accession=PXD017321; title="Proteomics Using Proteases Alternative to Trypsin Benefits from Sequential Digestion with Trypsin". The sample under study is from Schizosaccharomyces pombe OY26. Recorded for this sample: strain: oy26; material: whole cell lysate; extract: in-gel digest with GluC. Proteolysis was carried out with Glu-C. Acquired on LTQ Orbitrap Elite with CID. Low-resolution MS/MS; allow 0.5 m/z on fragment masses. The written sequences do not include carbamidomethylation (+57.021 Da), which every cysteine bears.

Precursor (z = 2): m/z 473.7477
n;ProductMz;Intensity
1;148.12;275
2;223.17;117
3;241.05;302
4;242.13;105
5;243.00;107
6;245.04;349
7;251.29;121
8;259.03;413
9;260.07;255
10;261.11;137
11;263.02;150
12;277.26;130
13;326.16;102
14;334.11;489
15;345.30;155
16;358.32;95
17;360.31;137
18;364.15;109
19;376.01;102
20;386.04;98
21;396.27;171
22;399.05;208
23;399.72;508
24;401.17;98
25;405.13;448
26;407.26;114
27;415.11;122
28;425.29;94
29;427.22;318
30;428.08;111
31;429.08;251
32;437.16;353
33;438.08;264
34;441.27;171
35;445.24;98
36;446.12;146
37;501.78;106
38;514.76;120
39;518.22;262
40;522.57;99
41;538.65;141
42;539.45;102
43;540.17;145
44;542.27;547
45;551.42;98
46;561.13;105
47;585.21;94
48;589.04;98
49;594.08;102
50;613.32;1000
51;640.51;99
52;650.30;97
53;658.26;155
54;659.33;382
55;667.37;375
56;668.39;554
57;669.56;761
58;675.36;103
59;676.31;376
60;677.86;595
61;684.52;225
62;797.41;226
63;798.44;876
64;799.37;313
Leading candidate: FAPIIAADE, 99%
Modifications: none
Formula: C44H67N9O14
Calculated mass: 945.4807 Da
Mass error: +0.1 ppm
Share of listed intensity explained: 23%
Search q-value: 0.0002
Protein match: Aconitate hydratase, mitochondrial (SPAC24C9.06c, O13966)
Species: Schizosaccharomyces pombe
Observed mass: 945.481 Da
Order not shown by the fragments: F1-I4
Matched peaks: [(148.12, "y1+"), (263.02, "y2+"), (334.11, "y3+"), (405.13, "y4+"), (518.22, "y5+"), (542.27, "b5+"), (613.32, "b6+"), (799.37, "y8+ or b8+")]